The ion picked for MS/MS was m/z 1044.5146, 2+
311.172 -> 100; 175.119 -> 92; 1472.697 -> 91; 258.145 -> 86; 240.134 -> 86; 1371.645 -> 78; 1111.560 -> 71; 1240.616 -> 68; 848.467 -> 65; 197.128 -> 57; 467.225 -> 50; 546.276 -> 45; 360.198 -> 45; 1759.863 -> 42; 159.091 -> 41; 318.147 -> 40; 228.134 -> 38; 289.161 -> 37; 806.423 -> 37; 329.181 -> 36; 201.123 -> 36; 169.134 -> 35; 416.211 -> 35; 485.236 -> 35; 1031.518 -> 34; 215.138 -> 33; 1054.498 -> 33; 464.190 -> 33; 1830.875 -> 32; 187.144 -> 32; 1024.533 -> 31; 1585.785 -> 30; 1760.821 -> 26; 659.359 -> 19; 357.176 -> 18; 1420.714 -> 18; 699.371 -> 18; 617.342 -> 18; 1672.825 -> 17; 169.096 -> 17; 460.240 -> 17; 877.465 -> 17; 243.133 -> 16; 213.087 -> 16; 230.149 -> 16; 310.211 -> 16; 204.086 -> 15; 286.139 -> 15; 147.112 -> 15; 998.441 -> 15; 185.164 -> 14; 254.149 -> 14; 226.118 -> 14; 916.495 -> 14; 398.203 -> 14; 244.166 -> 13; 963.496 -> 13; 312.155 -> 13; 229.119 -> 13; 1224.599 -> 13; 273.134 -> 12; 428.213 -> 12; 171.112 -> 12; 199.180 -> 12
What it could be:
  [Carbamidomethyl]-LSASSLTMESFAFLWAGGR (90%)
Chemical formula: C94H142N24O28S; Error: +0.0 ppm; Bond coverage: 17 of 18; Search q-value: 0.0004; Order not shown by the fragments: none
Fragment ions:
311.172 -> 100 [b(3)-H2O]; 175.119 -> 92 [y(1)]; 1472.697 -> 91 [y(13)]; 258.145 -> 86 [b(2)]; 240.134 -> 86 [b(2)-H2O]; 1371.645 -> 78 [y(12)]; 1111.560 -> 71 [y(10)]; 1240.616 -> 68 [y(11)]; 848.467 -> 65 [unassigned]; 197.128 -> 57 [int LT-H2O]; 467.225 -> 50 [unassigned]; 546.276 -> 45 [y(5)]; 360.198 -> 45 [y(4)]; 1759.863 -> 42 [y(16)]; 159.091 -> 41 [imm W]; 318.147 -> 40 [unassigned]; 228.134 -> 38 [unassigned]; 289.161 -> 37 [y(3)]; 806.423 -> 37 [y(7)]; 329.181 -> 36 [b(3)]; 201.123 -> 36 [int SL]; 169.134 -> 35 [unassigned]; 416.211 -> 35 [b(4)]; 485.236 -> 35 [b(5)-H2O]; 1031.518 -> 34 [unassigned]; 215.138 -> 33 [int LT]; 1054.498 -> 33 [unassigned]; 464.190 -> 33 [unassigned]; 1830.875 -> 32 [y(17)]; 187.144 -> 32 [int LT-CO]; 1024.533 -> 31 [y(9)]; 1585.785 -> 30 [y(14)]; 1760.821 -> 26 [unassigned]; 659.359 -> 19 [y(6)]; 357.176 -> 18 [unassigned]; 1420.714 -> 18 [unassigned]; 699.371 -> 18 [b(7)-H2O]; 617.342 -> 18 [unassigned]; 1672.825 -> 17 [y(15)]; 169.096 -> 17 [unassigned]; 460.240 -> 17 [unassigned]; 877.465 -> 17 [y(8)]; 243.133 -> 16 [unassigned]; 213.087 -> 16 [unassigned]; 230.149 -> 16 [a(2)]; 310.211 -> 16 [unassigned]; 204.086 -> 15 [unassigned]; 286.139 -> 15 [unassigned]; 147.112 -> 15 [unassigned]; 998.441 -> 15 [unassigned]; 185.164 -> 14 [unassigned]; 254.149 -> 14 [unassigned]; 226.118 -> 14 [unassigned]; 916.495 -> 14 [unassigned]; 398.203 -> 14 [b(4)-H2O]; 244.166 -> 13 [unassigned]; 963.496 -> 13 [unassigned]; 312.155 -> 13 [unassigned]; 229.119 -> 13 [unassigned]; 1224.599 -> 13 [unassigned]; 273.134 -> 12 [unassigned]; 428.213 -> 12 [unassigned]; 171.112 -> 12 [b(1)]; 199.180 -> 12 [unassigned]

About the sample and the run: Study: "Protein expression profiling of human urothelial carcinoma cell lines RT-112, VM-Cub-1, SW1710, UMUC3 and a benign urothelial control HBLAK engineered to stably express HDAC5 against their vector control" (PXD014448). Species sampled: Homo sapiens. Sample details: strain: VM-CUB-1; material: cultured cells; genotype: empty vector control; health: urothelial carcinoma; medium: DMEM GlutaMAX with 10% fetal calf serum. Digestion enzyme: trypsin. For these measurements the instrument was Q Exactive and fragmentation was done by HCD.